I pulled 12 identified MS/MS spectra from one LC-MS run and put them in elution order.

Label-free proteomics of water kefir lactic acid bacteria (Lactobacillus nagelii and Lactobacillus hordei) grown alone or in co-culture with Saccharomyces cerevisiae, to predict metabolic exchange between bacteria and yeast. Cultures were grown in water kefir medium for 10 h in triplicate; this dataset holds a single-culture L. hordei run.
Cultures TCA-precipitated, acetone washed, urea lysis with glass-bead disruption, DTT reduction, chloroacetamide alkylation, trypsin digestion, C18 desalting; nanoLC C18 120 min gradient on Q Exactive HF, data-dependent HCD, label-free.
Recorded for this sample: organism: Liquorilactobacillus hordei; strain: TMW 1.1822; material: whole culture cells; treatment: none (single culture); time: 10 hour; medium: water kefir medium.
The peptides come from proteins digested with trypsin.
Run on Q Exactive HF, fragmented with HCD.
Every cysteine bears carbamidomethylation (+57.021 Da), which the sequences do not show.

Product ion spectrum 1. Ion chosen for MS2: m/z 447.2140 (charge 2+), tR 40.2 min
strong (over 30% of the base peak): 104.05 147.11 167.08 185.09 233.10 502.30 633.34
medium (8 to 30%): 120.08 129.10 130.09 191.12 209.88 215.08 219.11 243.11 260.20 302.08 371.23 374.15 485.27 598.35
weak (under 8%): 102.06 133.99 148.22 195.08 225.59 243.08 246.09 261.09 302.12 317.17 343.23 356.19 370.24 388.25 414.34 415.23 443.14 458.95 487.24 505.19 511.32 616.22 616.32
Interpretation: EMMNQLK (prob. 99%)
Calculated monoisotopic mass: 892.4147 Da; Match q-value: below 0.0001; Observed mass: 892.413 Da
Fragment ions: 147.11 [y1] | 260.20 [y2] | 388.25 [y3] | 502.30 [y4] | 633.34 [y5] | 317.17 [y5++] | 261.09 [b2] | 129.10 [y1-H2O] | 130.09 [y1-NH3] | 370.24 [y3-H2O] | 371.23 [y3-NH3] | 485.27 [y4-NH3] | 616.32 [y5-NH3] | 243.08 [b2-H2O] | 616.22 [b5-H2O] | 102.06 [a1] | 233.10 [a2] | 243.11 [internal NQ] | 246.09 [internal MN] | 356.19 [internal NQL] | 374.15 [internal MNQ] | 505.19 [internal MMNQ] | 104.05 [immonium M]

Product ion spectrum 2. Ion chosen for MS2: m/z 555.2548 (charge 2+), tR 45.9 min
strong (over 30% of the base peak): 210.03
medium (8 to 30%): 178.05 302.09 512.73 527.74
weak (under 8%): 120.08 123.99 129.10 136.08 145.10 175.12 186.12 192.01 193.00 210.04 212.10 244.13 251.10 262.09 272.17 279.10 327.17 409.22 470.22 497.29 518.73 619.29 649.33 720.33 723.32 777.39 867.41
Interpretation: M[Oxidation]NAQFTEPR (prob. 90%)
Calculated monoisotopic mass: 1108.4971 Da; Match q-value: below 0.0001; Observed mass: 1108.495 Da
Fragment ions: 175.12 [y1] | 272.17 [y2] | 649.33 [y5] | 777.39 [y6] | 262.09 [b2] | 120.08 [immonium F]

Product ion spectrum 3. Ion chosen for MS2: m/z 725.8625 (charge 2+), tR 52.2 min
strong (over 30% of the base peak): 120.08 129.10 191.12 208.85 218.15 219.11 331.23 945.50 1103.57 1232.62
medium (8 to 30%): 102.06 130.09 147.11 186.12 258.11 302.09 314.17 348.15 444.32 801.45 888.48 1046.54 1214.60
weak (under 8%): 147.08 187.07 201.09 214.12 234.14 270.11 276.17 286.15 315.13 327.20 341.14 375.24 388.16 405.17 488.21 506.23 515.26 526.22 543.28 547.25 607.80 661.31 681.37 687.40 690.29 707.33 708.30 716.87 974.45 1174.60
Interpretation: FAEGTGSNNEILAK (prob. 99%)
Calculated monoisotopic mass: 1449.7100 Da; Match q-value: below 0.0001; Observed mass: 1449.710 Da
Fragment ions: 147.11 [y1] | 218.15 [y2] | 331.23 [y3] | 444.32 [y4] | 687.40 [y6] | 801.45 [y7] | 888.48 [y8] | 945.50 [y9] | 1046.54 [y10] | 1103.57 [y11] | 1232.62 [y12] | 219.11 [b2] | 348.15 [b3] | 405.17 [b4] | 506.23 [b5] | 129.10 [y1-H2O] | 130.09 [y1-NH3] | 515.26 [y10-NH3++] | 543.28 [y11-H2O++] | 1214.60 [y12-H2O] | 488.21 [b5-H2O] | 191.12 [a2] | 187.07 [internal EG] | 201.09 [internal AE] | 258.11 [internal AEG] | 102.06 [immonium E] | 120.08 [immonium F]

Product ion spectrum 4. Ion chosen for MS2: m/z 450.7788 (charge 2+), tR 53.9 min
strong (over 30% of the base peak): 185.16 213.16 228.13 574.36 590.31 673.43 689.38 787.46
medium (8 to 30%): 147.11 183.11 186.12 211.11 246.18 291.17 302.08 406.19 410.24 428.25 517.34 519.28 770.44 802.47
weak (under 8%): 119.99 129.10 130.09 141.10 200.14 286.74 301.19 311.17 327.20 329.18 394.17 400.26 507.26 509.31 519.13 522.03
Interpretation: INVGGTIVK (prob. 99%)
Calculated monoisotopic mass: 899.5440 Da; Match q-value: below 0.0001; Observed mass: 899.543 Da
Fragment ions: 147.11 [y1] | 246.18 [y2] | 517.34 [y5] | 574.36 [y6] | 673.43 [y7] | 787.46 [y8] | 228.13 [b2] | 327.20 [b3] | 129.10 [y1-H2O] | 130.09 [y1-NH3] | 770.44 [y8-NH3] | 211.11 [b2-NH3] | 200.14 [a2] | 329.18 [internal GGTI]
Another precursor seems to contribute: VLVAIDGSK, 2+, precursor 451.27. Ions: 213.16 [b2] | 291.17 [y3] | 406.19 [y4] | 519.28 [y5] | 590.31 [y6] | 689.38 [y7] | 802.47 [y8]

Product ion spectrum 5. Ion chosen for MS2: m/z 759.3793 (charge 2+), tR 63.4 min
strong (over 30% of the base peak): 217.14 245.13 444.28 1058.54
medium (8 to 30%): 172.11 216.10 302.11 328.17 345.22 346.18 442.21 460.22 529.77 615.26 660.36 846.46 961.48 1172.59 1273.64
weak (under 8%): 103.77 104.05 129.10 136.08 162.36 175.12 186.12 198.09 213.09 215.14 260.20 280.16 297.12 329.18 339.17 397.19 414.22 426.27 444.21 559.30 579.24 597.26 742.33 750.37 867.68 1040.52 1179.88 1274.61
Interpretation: MLTNPDSVTDPSLK (prob. 99%)
Calculated monoisotopic mass: 1516.7443 Da; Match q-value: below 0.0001; Observed mass: 1516.744 Da
Fragment ions: 260.20 [y2] | 444.28 [y4] | 559.30 [y5] | 660.36 [y6] | 846.46 [y8] | 961.48 [y9] | 1058.54 [y10] | 529.77 [y10++] | 1172.59 [y11] | 1273.64 [y12] | 245.13 [b2] | 346.18 [b3] | 460.22 [b4] | 129.10 [y1-H2O] | 426.27 [y4-H2O] | 1040.52 [y10-H2O] | 328.17 [b3-H2O] | 442.21 [b4-H2O] | 217.14 [a2] | 750.37 [precursor-H2O++] | 198.09 [internal TN-H2O] | 213.09 [internal PD] | 215.14 [internal LT] | 216.10 [internal TN] | 329.18 [internal LTN] | 615.26 [internal PDSVTD] | 104.05 [immonium M]

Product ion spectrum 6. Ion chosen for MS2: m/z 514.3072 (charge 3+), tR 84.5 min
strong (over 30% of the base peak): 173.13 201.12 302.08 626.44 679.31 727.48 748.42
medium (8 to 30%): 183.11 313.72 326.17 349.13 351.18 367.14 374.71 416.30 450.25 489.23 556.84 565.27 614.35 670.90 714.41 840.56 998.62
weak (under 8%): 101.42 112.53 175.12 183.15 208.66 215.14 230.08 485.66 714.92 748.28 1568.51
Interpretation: LSLDNGTLTPLLKR (prob. 99%)
Calculated monoisotopic mass: 1539.8984 Da; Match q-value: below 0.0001; Observed mass: 1539.900 Da
Fragment ions: 175.12 [y1] | 416.30 [y3] | 626.44 [y5] | 313.72 [y5++] | 727.48 [y6] | 840.56 [y7] | 998.62 [y9] | 556.84 [y10++] | 614.35 [y11++] | 670.90 [y12++] | 714.41 [y13++] | 201.12 [b2] | 183.11 [b2-H2O] | 173.13 [a2] | 215.14 [internal TL] | 230.08 [internal DN]

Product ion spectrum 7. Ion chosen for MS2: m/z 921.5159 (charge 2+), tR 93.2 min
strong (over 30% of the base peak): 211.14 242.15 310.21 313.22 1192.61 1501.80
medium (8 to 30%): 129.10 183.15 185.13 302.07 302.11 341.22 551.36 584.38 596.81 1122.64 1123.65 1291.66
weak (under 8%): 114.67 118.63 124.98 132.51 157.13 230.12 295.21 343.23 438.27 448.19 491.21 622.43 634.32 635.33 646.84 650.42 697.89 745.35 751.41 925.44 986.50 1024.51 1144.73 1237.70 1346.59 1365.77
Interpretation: LAGVPIVPAVYQGPTTMK (prob. 99%)
Calculated monoisotopic mass: 1841.0121 Da; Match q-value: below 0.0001; Observed mass: 1841.017 Da
Fragment ions: 634.32 [y6] | 925.44 [y8] | 1024.51 [y9] | 1192.61 [y11] | 596.81 [y11++] | 1291.66 [y12] | 1501.80 [y14] | 751.41 [y14++] | 185.13 [b2] | 242.15 [b3] | 341.22 [b4] | 438.27 [b5] | 551.36 [b6] | 650.42 [b7] | 129.10 [y1-H2O] | 157.13 [a2] | 313.22 [a4] | 622.43 [a7] | 183.15 [internal PI-CO] | 211.14 [internal PI] | 310.21 [internal VPI]

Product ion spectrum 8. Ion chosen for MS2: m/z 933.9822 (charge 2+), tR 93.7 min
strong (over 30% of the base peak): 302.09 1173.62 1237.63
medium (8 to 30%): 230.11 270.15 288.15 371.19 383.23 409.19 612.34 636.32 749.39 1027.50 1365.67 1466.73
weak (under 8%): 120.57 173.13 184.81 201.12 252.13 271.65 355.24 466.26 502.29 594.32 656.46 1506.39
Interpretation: LSSITQPLYDIGAVSM[Oxidation]R (prob. 99%)
Calculated monoisotopic mass: 1865.9557 Da; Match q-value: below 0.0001; Observed mass: 1865.950 Da
Fragment ions: 409.19 [y3] | 636.32 [y6] | 749.39 [y7] | 1027.50 [y9] | 1237.63 [y11] | 1365.67 [y12] | 1466.73 [y13] | 201.12 [b2] | 288.15 [b3] | 502.29 [b5] | 270.15 [b3-H2O] | 383.23 [b4-H2O] | 612.34 [b6-H2O] | 173.13 [a2] | 230.11 [internal TQ]

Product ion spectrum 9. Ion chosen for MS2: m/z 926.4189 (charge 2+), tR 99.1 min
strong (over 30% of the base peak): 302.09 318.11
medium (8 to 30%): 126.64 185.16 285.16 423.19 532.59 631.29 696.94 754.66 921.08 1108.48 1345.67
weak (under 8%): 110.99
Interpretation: DAMIEAIADVDEGVM[Oxidation]EK (prob. 90%)
Calculated monoisotopic mass: 1850.8278 Da; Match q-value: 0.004; Observed mass: 1850.823 Da
Fragment ions: 423.19 [y3] | 1108.48 [y10] | 318.11 [b3] | 631.29 [b6]

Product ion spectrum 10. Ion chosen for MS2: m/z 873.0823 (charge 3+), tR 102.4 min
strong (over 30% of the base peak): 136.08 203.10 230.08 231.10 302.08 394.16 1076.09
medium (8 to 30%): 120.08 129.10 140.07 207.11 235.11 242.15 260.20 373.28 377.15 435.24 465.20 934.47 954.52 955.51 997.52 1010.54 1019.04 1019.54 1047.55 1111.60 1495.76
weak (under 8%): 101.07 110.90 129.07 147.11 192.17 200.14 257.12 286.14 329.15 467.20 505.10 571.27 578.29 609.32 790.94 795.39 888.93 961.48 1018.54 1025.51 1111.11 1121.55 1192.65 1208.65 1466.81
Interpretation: DNFM[Oxidation]TAQQAVDYGLIDGIMENKK (prob. 90%)
Calculated monoisotopic mass: 2616.2200 Da; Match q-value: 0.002; Observed mass: 2616.225 Da
Fragment ions: 147.11 [y1] | 934.47 [y8] | 1047.55 [y9] | 609.32 [y11++] | 1495.76 [y13] | 961.48 [y17++] | 230.08 [b2] | 377.15 [b3] | 129.10 [y1-H2O] | 888.93 [y16-NH3++] | 286.14 [internal AVD] | 467.20 [internal FM[Oxidation]TA] | 101.07 [immonium Q] | 120.08 [immonium F] | 136.08 [immonium Y]

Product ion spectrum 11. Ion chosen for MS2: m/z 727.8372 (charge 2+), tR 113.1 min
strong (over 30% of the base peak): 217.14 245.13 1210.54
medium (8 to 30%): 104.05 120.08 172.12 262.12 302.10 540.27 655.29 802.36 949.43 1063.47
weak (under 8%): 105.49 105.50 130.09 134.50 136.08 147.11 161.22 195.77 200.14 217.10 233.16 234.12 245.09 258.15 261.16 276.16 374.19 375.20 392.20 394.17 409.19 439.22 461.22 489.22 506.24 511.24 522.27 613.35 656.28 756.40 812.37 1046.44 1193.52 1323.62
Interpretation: MLFNFFDTYEK (prob. 99%)
Calculated monoisotopic mass: 1453.6588 Da; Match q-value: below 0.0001; Observed mass: 1453.660 Da
Fragment ions: 147.11 [y1] | 276.16 [y2] | 439.22 [y3] | 540.27 [y4] | 655.29 [y5] | 802.36 [y6] | 949.43 [y7] | 1063.47 [y8] | 1210.54 [y9] | 1323.62 [y10] | 245.13 [b2] | 392.20 [b3] | 506.24 [b4] | 130.09 [y1-NH3] | 258.15 [y2-H2O] | 1046.44 [y8-NH3] | 1193.52 [y9-NH3] | 374.19 [b3-H2O] | 489.22 [b4-NH3] | 217.14 [a2] | 233.16 [internal LF-CO] | 234.12 [internal FN-CO] | 261.16 [internal LF] | 262.12 [internal FN] | 375.20 [internal LFN] | 409.19 [internal FNF] | 522.27 [internal LFNF] | 104.05 [immonium M] | 120.08 [immonium F] | 136.08 [immonium Y]

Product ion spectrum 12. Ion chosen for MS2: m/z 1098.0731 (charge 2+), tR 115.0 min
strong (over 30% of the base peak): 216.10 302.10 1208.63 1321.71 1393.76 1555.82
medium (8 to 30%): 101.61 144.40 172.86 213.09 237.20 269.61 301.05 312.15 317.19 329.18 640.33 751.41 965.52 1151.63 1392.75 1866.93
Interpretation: TNLPDVYAIGDATLAYSIAAR (prob. 90%)
Calculated monoisotopic mass: 2194.1270 Da; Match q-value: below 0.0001; Observed mass: 2194.132 Da
Fragment ions: 317.19 [y3] | 751.41 [y7] | 1208.63 [y12] | 1321.71 [y13] | 1392.75 [y14] | 1555.82 [y15] | 216.10 [b2] | 329.18 [b3] | 640.33 [b6] | 312.15 [b3-NH3] | 213.09 [internal PD] | 1393.76 [y14 isotope]